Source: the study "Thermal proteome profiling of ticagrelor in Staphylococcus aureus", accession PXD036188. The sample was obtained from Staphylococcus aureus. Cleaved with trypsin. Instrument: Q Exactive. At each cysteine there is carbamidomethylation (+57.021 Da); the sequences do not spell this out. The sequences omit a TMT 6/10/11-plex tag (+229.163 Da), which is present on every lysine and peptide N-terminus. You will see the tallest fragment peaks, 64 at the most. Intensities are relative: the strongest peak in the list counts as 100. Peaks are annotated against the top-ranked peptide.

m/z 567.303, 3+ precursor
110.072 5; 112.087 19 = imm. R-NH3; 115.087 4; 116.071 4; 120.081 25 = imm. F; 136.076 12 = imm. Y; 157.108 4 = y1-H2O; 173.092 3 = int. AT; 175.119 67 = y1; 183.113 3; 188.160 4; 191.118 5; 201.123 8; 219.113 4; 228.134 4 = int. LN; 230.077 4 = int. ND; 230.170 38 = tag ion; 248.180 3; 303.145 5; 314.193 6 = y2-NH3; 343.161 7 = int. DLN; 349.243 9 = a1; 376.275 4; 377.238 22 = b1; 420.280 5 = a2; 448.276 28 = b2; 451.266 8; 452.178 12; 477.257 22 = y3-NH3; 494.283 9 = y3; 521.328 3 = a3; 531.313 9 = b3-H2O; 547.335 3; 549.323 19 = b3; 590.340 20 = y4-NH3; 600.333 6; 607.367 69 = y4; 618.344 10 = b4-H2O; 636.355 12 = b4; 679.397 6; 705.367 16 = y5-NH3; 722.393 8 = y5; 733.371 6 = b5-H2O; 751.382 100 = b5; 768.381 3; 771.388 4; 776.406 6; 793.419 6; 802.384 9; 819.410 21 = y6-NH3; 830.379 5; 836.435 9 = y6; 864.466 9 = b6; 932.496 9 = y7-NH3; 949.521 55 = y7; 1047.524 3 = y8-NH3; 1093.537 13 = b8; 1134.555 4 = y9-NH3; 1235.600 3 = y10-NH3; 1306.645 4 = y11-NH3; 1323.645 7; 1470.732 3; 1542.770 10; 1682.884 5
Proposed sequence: FATSDLNDLYRR
Reliability: 0.99
Not ruled out: -
Mods: only the fixed ones
Theoretical neutral mass: 1698.8892 Da
Precursor neutral mass: 1698.887 Da